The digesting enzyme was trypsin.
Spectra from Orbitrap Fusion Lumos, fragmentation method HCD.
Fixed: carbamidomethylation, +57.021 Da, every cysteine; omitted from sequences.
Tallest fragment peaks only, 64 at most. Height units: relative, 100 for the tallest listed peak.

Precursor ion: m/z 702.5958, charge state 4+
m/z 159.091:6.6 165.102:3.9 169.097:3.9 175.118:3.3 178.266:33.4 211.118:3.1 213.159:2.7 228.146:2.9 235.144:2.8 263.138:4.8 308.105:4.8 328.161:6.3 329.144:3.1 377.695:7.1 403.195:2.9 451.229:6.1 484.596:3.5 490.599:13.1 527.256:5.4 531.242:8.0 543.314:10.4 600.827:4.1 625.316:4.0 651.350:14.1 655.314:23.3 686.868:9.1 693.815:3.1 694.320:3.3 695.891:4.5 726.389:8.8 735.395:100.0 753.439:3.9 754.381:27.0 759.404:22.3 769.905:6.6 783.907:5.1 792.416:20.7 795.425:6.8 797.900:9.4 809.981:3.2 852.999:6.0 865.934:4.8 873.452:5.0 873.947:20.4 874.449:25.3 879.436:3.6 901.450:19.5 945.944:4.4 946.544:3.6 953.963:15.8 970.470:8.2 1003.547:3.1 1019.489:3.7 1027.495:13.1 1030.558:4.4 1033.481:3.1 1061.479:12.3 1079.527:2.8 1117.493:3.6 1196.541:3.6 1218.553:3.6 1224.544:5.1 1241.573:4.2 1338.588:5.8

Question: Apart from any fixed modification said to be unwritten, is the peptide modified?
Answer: The answer is no.

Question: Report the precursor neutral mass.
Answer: 2806.354 Da, i.e. (m/z − 1.00728) × 4.

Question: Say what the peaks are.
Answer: y1 = 175.118 | y9++ = 543.314 | y10++ = 600.827 | y11++ = 651.350 | y12++ = 686.868 | y13++ = 735.395 | y13+++ = 490.599 | y14++ = 792.416 | y15++ = 873.947 | y16++ = 953.963 | y17++ = 1027.495 | b2 = 228.146 | b5 = 527.256 | b6 = 655.314 | b6++ = 328.161 | b7 = 754.381 | b7++ = 377.695 | b8 = 901.450 | b8++ = 451.229 | b9 = 1061.479 | b9++ = 531.242 | b10 = 1224.544 | b11 = 1338.588 | y13-H2O++ = 726.389 | y14-NH3++ = 783.907 | b2-NH3 = 211.118 | a8 = 873.452 | a9 = 1033.481 | a10 = 1196.541 | int. PA = 169.097 | int. FC = 308.105 | imm W = 159.091 | y15++ isotope = 874.449

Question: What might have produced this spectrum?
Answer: ARPSDQVFCYNPATDTWSAVRPLR 99%

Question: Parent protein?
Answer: Kelch repeat and BTB domain containing 11 (KBTBD11, A0A2I3MDD5, Papio anubis), residues 376 to 399.

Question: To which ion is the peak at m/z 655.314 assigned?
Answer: The signal at m/z 655.314 is annotated b6: the first 6 residues (ARPSDQ), charge 1+.

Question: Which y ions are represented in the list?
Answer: y1, y9, y10, y11, y12, y13, y14, y15, y16 and y17.